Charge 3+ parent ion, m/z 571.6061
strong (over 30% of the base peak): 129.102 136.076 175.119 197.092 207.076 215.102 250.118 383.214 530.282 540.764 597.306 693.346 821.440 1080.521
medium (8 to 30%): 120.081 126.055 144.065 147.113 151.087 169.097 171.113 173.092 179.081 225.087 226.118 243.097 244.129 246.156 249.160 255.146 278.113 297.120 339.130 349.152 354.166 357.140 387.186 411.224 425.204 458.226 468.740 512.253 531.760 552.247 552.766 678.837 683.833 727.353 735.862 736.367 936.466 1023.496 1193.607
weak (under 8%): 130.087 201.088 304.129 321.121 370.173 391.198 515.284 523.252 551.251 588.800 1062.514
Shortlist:
1) [Acetyl]-EANYIGSDKYFHAR	0.99
Precursor error: +0.6 ppm | Share of listed intensity explained: 68% | Cleavages seen: 12 of 13
Fragment assignments:
imm F	120.081
imm Y	136.076
a1	144.065
int. IG	171.113
y1	175.119
a2	215.102
b2-H2O	225.087
b2	243.097
int. DK	244.129
y2	246.156
int. NY-CO	250.118
int. NY	278.113
b3-H2O	339.130
int. ANY	349.152
b3	357.140
y3	383.214
int. NYI	391.198
y6 2+	411.224
y7 2+	468.740
y8 2+	512.253
y4	530.282
y9-H2O 2+	531.760
y9 2+	540.764
y10 2+	597.306
y11 2+	678.837
y5	693.346
y12 2+	735.862
y12 2+ iso1	736.367
y6	821.440
y7	936.466
y8	1023.496
y9-H2O	1062.514
y9	1080.521
y10	1193.607

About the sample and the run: The sample was obtained from Homo sapiens. Experimental condition: clinical group: histologically normal; time: adult; material: prostate; extract: SDS-PAGE gel protein fractionation; method: gel fractionation, LTQ Orbitrap Elite; fraction: 22. Proteolysis: trypsin. Ions fragmented via HCD.